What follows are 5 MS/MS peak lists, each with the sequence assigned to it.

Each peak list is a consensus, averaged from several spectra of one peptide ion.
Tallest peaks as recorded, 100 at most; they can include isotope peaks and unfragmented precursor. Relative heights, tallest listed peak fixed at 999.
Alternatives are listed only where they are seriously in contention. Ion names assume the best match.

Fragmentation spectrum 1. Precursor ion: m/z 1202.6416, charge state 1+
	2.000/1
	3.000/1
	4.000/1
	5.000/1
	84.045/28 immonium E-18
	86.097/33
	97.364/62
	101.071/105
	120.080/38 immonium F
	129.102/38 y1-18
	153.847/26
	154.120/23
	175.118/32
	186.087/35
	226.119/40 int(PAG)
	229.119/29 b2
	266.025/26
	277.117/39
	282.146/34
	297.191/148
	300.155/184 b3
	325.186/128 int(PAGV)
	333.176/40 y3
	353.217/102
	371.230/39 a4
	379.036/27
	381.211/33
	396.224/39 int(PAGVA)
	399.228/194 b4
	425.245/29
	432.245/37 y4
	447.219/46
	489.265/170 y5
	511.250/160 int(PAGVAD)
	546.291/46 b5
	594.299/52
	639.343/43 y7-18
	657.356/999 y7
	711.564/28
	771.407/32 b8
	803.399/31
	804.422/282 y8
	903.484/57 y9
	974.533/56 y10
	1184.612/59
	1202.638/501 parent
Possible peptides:
  EVAVFPAGVADK (prob. 99%)

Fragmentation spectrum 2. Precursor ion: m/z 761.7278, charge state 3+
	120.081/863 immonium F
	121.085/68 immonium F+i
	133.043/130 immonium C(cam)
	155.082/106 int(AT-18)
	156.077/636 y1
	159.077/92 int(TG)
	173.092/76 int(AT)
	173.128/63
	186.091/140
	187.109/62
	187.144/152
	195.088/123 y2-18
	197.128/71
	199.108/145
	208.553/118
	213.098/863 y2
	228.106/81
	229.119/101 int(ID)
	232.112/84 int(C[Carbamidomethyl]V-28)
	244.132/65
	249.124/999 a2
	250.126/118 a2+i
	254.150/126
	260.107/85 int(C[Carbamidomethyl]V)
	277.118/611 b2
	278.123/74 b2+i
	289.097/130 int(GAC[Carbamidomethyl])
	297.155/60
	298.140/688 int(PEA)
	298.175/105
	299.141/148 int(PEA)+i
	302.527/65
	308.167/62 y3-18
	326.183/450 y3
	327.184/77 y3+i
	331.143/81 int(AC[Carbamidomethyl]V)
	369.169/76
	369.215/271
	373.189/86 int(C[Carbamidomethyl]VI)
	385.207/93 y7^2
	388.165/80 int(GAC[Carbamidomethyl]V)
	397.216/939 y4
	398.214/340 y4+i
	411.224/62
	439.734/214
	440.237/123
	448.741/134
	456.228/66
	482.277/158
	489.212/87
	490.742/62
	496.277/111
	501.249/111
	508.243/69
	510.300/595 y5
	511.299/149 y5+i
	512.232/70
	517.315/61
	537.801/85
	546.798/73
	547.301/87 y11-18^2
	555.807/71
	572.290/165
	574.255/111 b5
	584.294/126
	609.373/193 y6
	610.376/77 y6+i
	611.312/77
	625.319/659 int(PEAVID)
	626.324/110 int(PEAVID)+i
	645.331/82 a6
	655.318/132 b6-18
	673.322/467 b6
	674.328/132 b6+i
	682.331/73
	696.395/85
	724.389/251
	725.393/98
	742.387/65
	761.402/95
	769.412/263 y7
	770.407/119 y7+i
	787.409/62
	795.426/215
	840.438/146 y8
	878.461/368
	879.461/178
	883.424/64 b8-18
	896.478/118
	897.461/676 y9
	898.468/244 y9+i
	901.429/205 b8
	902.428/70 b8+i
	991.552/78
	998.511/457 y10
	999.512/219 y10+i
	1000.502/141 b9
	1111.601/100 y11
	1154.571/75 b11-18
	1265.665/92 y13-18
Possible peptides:
  FEPEAVIDVATLTGAC[Carbamidomethyl]VIALGH (prob. 99%)

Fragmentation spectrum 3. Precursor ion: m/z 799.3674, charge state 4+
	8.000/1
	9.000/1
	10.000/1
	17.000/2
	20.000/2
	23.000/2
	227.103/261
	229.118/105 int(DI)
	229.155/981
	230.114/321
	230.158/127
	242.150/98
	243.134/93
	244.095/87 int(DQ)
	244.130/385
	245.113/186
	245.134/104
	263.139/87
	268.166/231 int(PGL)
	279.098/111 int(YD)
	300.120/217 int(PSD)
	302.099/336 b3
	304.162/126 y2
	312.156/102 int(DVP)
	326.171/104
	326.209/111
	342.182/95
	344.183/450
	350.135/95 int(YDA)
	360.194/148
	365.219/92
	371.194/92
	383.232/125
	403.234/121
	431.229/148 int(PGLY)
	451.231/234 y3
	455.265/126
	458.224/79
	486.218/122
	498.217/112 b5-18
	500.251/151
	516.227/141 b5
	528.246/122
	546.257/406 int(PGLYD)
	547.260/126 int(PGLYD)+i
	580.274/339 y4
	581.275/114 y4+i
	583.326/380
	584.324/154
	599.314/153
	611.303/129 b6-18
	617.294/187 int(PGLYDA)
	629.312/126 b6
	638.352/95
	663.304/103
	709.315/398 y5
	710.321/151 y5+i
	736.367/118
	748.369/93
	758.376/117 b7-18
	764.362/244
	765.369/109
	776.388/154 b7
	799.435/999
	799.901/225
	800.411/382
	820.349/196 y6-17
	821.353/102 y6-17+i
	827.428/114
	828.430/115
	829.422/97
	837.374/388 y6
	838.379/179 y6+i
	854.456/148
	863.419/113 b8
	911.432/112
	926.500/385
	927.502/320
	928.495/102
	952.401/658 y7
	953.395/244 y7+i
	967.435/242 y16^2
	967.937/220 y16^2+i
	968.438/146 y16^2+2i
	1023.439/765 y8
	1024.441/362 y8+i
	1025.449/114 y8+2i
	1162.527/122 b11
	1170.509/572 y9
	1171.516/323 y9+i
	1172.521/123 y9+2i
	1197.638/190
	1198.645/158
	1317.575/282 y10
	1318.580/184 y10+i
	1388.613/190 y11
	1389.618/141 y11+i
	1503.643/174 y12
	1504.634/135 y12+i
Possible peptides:
  GEDITLFSPSDVPGLYDAFFADQEEFER (prob. 99%)

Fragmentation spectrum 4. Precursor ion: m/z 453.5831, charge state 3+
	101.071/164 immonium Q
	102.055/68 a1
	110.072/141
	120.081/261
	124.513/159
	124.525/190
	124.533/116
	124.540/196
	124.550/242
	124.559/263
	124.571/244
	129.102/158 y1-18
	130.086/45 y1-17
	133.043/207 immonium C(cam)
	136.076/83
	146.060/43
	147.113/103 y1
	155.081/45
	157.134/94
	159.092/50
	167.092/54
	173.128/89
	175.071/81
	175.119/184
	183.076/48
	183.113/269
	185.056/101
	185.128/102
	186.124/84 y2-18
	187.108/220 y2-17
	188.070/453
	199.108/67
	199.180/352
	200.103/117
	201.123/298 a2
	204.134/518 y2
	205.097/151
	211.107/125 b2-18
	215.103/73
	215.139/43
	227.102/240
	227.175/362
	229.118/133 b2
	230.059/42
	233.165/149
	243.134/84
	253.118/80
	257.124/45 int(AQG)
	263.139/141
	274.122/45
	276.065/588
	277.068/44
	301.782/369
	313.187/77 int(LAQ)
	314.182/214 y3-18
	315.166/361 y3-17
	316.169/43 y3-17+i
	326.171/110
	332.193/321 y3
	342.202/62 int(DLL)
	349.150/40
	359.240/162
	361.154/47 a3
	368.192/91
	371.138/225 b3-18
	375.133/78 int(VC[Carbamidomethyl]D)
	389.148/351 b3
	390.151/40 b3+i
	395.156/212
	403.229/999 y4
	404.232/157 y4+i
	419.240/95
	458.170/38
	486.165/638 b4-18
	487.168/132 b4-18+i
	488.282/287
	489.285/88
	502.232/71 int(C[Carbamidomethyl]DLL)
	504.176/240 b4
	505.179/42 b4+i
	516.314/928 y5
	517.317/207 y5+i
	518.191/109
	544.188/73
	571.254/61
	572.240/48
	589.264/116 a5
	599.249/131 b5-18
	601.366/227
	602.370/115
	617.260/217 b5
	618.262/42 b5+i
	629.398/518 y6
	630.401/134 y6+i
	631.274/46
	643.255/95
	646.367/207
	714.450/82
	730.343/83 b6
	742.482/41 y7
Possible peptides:
  EVC[Carbamidomethyl]DLLLLAQGK (prob. 99%)

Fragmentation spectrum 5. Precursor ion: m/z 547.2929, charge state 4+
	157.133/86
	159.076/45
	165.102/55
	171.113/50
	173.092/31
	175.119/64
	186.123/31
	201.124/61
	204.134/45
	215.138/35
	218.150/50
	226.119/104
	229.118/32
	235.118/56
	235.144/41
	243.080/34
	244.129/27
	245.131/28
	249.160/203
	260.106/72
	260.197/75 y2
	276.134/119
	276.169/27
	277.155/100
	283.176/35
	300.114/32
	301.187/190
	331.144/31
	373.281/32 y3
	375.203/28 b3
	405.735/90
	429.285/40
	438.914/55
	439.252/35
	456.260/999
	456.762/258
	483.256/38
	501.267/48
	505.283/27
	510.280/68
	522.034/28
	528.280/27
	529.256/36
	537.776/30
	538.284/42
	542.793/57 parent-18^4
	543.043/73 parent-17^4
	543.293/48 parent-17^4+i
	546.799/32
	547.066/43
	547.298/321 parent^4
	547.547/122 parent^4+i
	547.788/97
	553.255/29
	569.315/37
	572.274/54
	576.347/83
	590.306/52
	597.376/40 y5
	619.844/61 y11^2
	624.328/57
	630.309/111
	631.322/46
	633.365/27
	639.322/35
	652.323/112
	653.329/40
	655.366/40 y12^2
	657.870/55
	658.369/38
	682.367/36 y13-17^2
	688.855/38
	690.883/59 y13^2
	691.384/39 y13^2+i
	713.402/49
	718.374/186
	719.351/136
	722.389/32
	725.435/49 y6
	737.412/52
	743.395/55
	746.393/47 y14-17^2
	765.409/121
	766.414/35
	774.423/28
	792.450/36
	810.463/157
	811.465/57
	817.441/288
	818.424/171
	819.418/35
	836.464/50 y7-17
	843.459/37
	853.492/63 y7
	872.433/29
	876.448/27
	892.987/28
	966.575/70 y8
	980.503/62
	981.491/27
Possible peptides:
  FNLRM[Oxidation]QAASGQLQQSHLLK (prob. 90%)

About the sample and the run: The sample material stems from Escherichia coli. Fragmentation type: HCD.